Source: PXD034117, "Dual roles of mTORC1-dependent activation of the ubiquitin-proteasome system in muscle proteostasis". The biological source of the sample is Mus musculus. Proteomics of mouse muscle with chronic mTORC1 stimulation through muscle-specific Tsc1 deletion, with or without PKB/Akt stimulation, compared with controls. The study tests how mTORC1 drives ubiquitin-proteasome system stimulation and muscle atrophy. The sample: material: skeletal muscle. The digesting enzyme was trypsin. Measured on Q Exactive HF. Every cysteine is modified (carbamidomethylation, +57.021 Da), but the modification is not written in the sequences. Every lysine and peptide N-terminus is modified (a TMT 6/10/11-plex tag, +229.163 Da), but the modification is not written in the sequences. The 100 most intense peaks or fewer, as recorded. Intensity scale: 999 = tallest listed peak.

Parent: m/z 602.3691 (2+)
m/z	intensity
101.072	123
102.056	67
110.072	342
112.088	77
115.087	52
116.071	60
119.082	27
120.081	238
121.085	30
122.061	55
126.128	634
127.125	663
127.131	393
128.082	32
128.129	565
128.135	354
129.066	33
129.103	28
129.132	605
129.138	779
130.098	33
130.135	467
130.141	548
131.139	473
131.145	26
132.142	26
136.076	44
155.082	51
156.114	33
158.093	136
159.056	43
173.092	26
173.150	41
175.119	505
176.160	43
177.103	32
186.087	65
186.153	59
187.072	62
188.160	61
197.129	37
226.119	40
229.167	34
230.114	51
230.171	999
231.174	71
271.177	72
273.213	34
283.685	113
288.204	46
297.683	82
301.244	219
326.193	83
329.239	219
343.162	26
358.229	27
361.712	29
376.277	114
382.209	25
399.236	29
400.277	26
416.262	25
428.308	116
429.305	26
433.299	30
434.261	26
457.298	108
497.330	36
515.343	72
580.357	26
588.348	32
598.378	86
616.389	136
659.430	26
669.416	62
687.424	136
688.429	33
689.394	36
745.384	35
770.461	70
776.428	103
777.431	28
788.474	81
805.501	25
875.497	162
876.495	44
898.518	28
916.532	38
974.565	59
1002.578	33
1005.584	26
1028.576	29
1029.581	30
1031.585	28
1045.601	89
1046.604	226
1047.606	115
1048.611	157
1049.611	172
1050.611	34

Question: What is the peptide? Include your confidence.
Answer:
1) VVSTATQLR | near certain

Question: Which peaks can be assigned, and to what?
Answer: 101.072 -> imm Q, 112.088 -> imm R-NH3, 126.128 -> reporter ion, 127.125 -> reporter ion, 127.131 -> reporter ion, 128.129 -> reporter ion, 128.135 -> reporter ion, 129.132 -> reporter ion, 129.138 -> reporter ion, 130.135 -> reporter ion, 130.141 -> reporter ion, 131.139 -> reporter ion, 131.145 -> reporter ion, 132.142 -> reporter ion isotope, 158.093 -> y(1)-NH3, 175.119 -> y(1), 230.171 -> cleaved tag, 231.174 -> cleaved tag isotope, 271.177 -> y(2)-NH3, 288.204 -> y(2), 301.244 -> a(1), 329.239 -> b(1), 399.236 -> y(3)-NH3, 416.262 -> y(3), 428.308 -> b(2), 497.330 -> b(3)-H2O, 515.343 -> b(3), 588.348 -> y(5), 598.378 -> b(4)-H2O, 616.389 -> b(4), 659.430 -> a(5), 669.416 -> b(5)-H2O, 687.424 -> b(5), 688.429 -> b(5) isotope, 689.394 -> y(6), 770.461 -> b(6)-H2O, 776.428 -> y(7), 777.431 -> y(7) isotope, 788.474 -> b(6), 875.497 -> y(8), 876.495 -> y(8) isotope, 898.518 -> b(7)-H2O, 916.532 -> b(7)

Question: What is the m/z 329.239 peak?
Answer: You are looking at b(1) at m/z 329.239, which corresponds to the first residue (V), charge 1+.

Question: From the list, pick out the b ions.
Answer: b1, b2, b3, b4, b5, b6 and b7.